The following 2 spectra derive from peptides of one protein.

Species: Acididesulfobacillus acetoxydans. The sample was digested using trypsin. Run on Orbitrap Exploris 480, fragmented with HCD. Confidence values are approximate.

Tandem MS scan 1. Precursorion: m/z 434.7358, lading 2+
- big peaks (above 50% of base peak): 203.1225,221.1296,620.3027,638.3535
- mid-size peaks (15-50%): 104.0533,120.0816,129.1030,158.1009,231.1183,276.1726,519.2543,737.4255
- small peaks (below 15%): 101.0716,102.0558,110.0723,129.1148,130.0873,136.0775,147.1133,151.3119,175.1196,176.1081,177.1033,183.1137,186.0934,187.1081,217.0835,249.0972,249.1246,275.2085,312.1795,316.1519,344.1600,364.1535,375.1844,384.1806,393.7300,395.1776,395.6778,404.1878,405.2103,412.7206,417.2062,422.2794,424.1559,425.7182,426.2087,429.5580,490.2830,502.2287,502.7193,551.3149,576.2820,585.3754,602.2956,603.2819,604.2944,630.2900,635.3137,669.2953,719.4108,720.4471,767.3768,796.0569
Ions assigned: 147.1133 y1 +K | 275.2085 y2 +K | 422.2794 y3 +F | 551.3149 y4 +E | 638.3535 y5 +S | 737.4255 y6 +V | 231.1183 b2 +MV | 129.1030 y1-H2O | 130.0873 y1-NH3 | 719.4108 y6-H2O | 203.1225 a2 | 187.1081 internal VS | 217.0835 internal SE | 276.1726 internal FK | 316.1519 internal VSE | 364.1535 internal SEF | 102.0558 imm(E) | 104.0533 imm(M) | 120.0816 imm(F)
Best hit: MVSEFKK
Confidence: high

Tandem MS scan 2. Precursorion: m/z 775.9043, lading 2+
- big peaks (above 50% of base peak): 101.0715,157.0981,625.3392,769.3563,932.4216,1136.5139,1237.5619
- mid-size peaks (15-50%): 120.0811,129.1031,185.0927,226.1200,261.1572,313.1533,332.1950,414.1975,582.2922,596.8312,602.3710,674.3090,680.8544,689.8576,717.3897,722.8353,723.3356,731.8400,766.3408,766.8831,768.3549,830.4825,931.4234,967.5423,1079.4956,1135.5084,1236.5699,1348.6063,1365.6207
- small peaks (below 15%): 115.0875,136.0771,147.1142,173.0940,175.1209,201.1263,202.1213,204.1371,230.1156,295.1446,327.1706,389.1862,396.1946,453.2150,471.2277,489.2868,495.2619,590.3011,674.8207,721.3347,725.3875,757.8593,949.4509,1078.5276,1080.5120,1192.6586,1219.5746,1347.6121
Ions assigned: 175.1209 y1 +R | 489.2868 y4 +NIS | 602.3710 y5 +I | 717.3897 y6 +D | 830.4825 y7 +L | 967.5423 y8 +H | 1192.6586 y10 +PQ | 596.8312 y10(2+) | 625.3392 y11(2+) +G | 689.8576 y12(2+) +E | 725.3875 y13(2+) +A | 173.0940 b2 +TA | 721.3347 b7 | 949.4509 b9 +LD | 680.8544 y12-H2O(2+) | 931.4234 b9-H2O | 932.4216 b9-NH3 | 101.0715 imm(Q)
Best hit: TAEGPQHLDINISR
Confidence: high

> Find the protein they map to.
Chaperone protein DnaK (dnaK, A0A8S0WDN3).

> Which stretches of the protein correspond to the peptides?
MVSEFKK (211-217), TAEGPQHLDINISR (260-273).

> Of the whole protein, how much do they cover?
Of the 615 residues in the protein, the peptides cover 21, or 3%.